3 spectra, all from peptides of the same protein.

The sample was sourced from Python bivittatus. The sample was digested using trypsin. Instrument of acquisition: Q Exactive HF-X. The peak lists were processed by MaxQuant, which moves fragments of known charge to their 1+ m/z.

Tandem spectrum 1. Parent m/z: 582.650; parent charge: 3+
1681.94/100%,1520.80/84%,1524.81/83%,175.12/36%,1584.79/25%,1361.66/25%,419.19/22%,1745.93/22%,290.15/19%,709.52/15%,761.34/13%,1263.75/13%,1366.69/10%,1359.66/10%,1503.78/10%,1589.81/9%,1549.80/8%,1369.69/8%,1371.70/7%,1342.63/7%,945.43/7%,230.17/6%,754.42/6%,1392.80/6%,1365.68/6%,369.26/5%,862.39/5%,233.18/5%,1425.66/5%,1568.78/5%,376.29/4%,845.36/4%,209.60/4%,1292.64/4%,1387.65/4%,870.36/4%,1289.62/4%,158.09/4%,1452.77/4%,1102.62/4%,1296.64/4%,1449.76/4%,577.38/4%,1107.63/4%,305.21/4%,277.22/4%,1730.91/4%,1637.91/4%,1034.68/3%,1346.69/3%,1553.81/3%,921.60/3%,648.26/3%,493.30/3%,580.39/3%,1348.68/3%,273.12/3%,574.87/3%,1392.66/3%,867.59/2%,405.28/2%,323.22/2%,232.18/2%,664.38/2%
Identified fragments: 175.12 (y(1)); 419.19 (y(3)); 1745.93 (precursor); 290.15 (y(2)); 709.52 (a(1)); 761.34 (y(6)); 1263.75 (b(6)-CH4SO); 945.43 (y(8)-CH4SO); 1392.80 (b(7)-CH4SO); 369.26 (b(1)^2); 862.39 (y(7)); 845.36 (y(7)-NH3); 158.09 (y(1)-NH3); 305.21 (intact tag); 1034.68 (b(4)-CH4SO); 1553.81 (b(8)-H2O); 921.60 (b(3)-CH4SO); 648.26 (y(5)); 493.30 (b(3)^2); 273.12 (y(2)-NH3); 664.38 (b(6)^2)
Hits: {"[+304.2071]-K[+304.2071]M[+15.9949]TINDEDR": "99%"}

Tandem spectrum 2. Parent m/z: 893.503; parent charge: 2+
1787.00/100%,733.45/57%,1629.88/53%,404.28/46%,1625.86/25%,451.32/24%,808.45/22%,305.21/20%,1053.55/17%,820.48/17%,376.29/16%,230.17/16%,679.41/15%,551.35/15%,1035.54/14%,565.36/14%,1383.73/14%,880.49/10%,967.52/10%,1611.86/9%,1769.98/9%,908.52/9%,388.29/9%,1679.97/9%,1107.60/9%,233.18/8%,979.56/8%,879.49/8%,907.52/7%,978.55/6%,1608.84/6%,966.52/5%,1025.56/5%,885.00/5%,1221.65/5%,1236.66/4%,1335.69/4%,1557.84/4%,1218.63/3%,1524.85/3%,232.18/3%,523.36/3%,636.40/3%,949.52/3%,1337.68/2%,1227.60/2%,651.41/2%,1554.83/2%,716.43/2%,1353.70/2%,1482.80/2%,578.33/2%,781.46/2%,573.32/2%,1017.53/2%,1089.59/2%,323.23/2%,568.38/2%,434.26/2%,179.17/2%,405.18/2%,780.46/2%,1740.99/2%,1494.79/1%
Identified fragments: 733.45 (y(4)); 404.28 (b(1)); 451.32 (y(1)); 808.45 (b(4)); 305.21 (intact tag); 1053.55 (b(7)); 820.48 (y(5)); 376.29 (a(1)); 679.41 (b(3)); 551.35 (b(2)); 1035.54 (b(7)-H2O); 565.36 (y(2)); 1107.60 (y(8)); 879.49 (b(5)); 907.52 (y(6)); 978.55 (y(7)); 966.52 (b(6)); 1025.56 (a(7)); 1221.65 (b(9)); 1335.69 (b(10)); 1218.63 (y(9)-NH3); 523.36 (a(2)); 636.40 (y(3)); 651.41 (a(3)); 716.43 (y(4)-NH3); 1089.59 (y(8)-H2O); 405.18 (internal-FQE); 780.46 (a(4))
Hits: {"[+304.2071]-VFQEASSPANK[+304.2071]": "99%"}

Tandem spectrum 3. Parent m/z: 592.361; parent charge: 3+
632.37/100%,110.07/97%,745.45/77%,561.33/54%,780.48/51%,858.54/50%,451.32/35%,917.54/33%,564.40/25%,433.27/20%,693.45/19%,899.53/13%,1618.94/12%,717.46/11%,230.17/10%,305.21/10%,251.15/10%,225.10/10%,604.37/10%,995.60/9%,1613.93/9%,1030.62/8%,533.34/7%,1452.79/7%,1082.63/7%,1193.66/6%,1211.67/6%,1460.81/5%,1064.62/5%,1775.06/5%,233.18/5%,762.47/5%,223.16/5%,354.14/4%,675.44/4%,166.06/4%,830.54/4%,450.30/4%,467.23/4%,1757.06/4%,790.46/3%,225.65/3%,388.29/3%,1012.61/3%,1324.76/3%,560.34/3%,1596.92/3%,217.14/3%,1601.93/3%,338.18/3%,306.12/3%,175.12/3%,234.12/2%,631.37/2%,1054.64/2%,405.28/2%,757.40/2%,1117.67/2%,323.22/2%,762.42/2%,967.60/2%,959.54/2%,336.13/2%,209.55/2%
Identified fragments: 632.37 (b(3)); 110.07 (imm. H); 745.45 (b(4)); 561.33 (b(2)); 780.48 (y(4)); 858.54 (b(5)); 451.32 (y(1)); 917.54 (y(5)); 564.40 (y(2)); 433.27 (b(1)); 693.45 (y(3)); 899.53 (y(5)-H2O); 717.46 (a(4)); 305.21 (intact tag); 251.15 (internal-LH); 225.10 (internal-HS); 604.37 (a(3)); 995.60 (b(6)); 1030.62 (y(6)); 533.34 (a(2)); 1082.63 (b(7)); 1193.66 (b(8)-H2O); 1211.67 (b(8)); 1064.62 (b(7)-H2O); 1775.06 (precursor); 762.47 (y(4)-H2O); 223.16 (internal-LH-CO); 354.14 (internal-HSE); 675.44 (y(3)-H2O); 830.54 (a(5)); 467.23 (internal-LHSE); 1012.61 (y(6)-H2O); 1324.76 (b(9)); 338.18 (internal-LHS); 1054.64 (a(7)); 405.28 (a(1)); 967.60 (a(6)); 336.13 (internal-HSE-H2O)
Hits: {"[+304.2071]-QQAILHSELK[+304.2071]": "99%"}

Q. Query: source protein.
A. Apolipoprotein B-100 (APOB, A0A9F3QUS3).